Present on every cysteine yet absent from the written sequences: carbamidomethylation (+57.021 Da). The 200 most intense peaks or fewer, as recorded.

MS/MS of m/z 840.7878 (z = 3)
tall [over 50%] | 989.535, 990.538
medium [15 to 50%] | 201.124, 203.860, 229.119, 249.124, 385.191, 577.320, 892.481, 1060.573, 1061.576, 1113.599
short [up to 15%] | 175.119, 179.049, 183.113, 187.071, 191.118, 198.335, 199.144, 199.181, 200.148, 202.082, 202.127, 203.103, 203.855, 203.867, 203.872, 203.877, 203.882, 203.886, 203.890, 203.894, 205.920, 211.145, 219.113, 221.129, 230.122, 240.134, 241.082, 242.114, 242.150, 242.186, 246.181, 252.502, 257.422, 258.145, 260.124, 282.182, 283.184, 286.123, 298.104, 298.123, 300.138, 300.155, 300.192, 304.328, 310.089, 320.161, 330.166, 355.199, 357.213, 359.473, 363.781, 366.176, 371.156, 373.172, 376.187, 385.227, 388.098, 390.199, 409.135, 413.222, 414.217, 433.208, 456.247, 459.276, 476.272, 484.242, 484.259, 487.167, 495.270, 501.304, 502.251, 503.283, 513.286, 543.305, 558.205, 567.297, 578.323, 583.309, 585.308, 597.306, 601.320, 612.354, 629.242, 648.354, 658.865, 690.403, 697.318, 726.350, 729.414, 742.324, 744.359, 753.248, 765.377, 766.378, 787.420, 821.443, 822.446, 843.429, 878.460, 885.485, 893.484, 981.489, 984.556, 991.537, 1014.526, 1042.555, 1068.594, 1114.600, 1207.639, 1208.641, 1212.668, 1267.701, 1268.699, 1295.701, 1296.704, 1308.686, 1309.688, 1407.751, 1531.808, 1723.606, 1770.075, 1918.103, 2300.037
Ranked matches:
#1 VETGTLKPGMVVTFAPAMLTTEVK (prob. 99%)
PTMs: none; Elemental formula: C113H190N26O34S2; Theoretical neutral mass: 2519.3379 Da; Error: +1.4 ppm; Bonds covered: 16 of 23; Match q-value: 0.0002; Residues the ladder does not order: V1-E2, G4-L6, P8-M10, T21-E22, V23-K24
Annotated peaks:
y9	989.535
y9 isotope	990.538
b2	229.119
a2	201.124
y10	1060.573
b11	1113.599
internal TF	249.124
y10 isotope	1061.576
internal PGMV	385.191
y8	892.481
y5	577.320
internal TF-CO	221.129
y11	1207.639
internal PAM	300.138
y9 2nd isotope	991.537
y7	821.443
internal PGMVV	484.259
y6	690.403
b10	1014.526
b6-H2O	583.309
b11 isotope	1114.600
y11 isotope	1208.641
y2	246.181
internal FA-CO	191.118
internal LK	242.186
internal PGM	286.123
internal PAML	413.222
y12	1308.686
b7	729.414
internal VVT-H2O	282.182
internal TT	203.103
b3	330.166
y4	476.272
b13-H2O isotope	1296.704
b2 isotope	230.122
internal FA	219.113
internal APA	240.134
b13-H2O	1295.701
internal TGT-H2O	242.114
b6	601.320
y9²⁺	495.270
b12	1212.668
y7 isotope	822.446
internal TFA	320.161
a2 isotope	202.127
internal TGT	260.124
b13-H2O²⁺	648.354
y8 isotope	893.484
internal KPGM	414.217
internal VVT	300.192
internal VV	199.144
y13	1407.751
internal PGMVVT	585.308
y5 isotope	578.323
b15	1531.808
y10-H2O	1042.555
y3-H2O	357.213

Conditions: Proteolytic enzyme: trypsin. Instrument: Q Exactive.